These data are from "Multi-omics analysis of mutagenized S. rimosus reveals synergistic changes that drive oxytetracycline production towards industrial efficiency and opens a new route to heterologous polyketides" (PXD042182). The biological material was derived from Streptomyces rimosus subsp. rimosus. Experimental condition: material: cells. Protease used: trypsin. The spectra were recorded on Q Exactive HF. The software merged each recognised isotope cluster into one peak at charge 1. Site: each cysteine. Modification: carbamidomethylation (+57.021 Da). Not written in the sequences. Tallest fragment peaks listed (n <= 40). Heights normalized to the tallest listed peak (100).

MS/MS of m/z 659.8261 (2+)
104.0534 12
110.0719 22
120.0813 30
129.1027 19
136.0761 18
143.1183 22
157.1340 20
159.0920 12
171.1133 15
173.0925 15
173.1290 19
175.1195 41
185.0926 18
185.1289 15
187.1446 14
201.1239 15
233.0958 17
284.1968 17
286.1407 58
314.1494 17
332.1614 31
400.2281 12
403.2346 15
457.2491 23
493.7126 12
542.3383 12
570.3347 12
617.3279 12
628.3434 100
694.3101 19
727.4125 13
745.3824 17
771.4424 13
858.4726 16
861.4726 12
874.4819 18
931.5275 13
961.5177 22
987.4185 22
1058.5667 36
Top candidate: MEPSFVPGAIDR (99%)
Mods: none
Molecular formula: C58H91N15O18S
Calculated monoisotopic mass: 1317.6387 Da
Precursor error: -0.8 ppm
Matched intensity: 42%
Cleavages seen: 7 of 11
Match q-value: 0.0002
Organism: Streptomyces rimosus
Observed mass: 1317.638 Da
Peak identities: {"y(1)+": 175.1195, "y(3)+": 403.2346, "y(6)+": 628.3434, "y(7)+": 727.4125, "y(8)+": 874.4819, "y(9)+": 961.5177, "y(10)+": 1058.5667, "a(2)+": 233.0958, "internal PSF-H2O": 314.1494, "internal PSF": 332.1614, "M immonium": 104.0534, "F immonium": 120.0813}